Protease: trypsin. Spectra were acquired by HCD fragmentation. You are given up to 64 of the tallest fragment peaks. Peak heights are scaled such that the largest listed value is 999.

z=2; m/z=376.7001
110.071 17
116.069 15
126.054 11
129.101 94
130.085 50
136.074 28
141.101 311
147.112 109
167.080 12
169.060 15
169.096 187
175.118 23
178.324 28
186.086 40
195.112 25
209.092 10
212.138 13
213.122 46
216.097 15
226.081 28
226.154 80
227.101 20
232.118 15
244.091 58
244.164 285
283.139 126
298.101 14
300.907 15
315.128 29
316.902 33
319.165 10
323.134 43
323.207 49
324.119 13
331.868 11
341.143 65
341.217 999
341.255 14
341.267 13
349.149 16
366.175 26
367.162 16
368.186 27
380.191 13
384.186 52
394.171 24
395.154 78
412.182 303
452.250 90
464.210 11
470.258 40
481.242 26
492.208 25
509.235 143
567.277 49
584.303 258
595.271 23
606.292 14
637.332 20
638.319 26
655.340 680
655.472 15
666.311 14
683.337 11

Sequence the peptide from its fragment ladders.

The uncharged mass of the precursor at m/z 376.7001 (2+) is 751.386 Da.

y-ion series, C-terminus onward, starting at 19.018 (water plus a proton):
y1 147.112: +128.094 = K
y2 244.164: +97.052 = P
y3 341.217: +97.053 = P
y4 470.258: +129.041 = E
y5 584.303: +114.045 = N
y6 655.340: +71.037 = A
Going from the last y ion to the whole peptide (MH+): 97.05 = P

From the N-terminus, the b series, with one proton (1.007) as its origin:
b2 169.096: +168.089 = a gap that may be A + P (this step gives no order)
b3 283.139: +114.043 = N
b4 412.182: +129.043 = E
b5 509.235: +97.053 = P
b6 606.292: +97.057 = P
Step from the last b ion to MH+ less water: 128.09 = K

Result: PANEPPK, 751.386 Da (calculated).

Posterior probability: 99%
Assignments:
147.112	y1
244.164	y2
341.217	y3
470.258	y4
584.303	y5
655.340	y6
169.096	b2
283.139	b3
412.182	b4
509.235	b5
606.292	b6
129.101	y1-H2O
130.085	y1-NH3
226.154	y2-H2O
323.207	y3-H2O
452.250	y4-H2O
567.277	y5-NH3
637.332	y6-H2O
638.319	y6-NH3
319.165	y6-H2O++
394.171	b4-H2O
395.154	b4-NH3
492.208	b5-NH3
141.101	a2
384.186	a4
481.242	a5
368.186	p-NH3++
186.086	internal-AN
195.112	internal-PP
209.092	internal-EP-H2O
216.097	internal-NE-CO
226.081	internal-NE-H2O
227.101	internal-EP
244.091	internal-NE
315.128	internal-ANE
323.134	internal-NEP-H2O
341.143	internal-NEP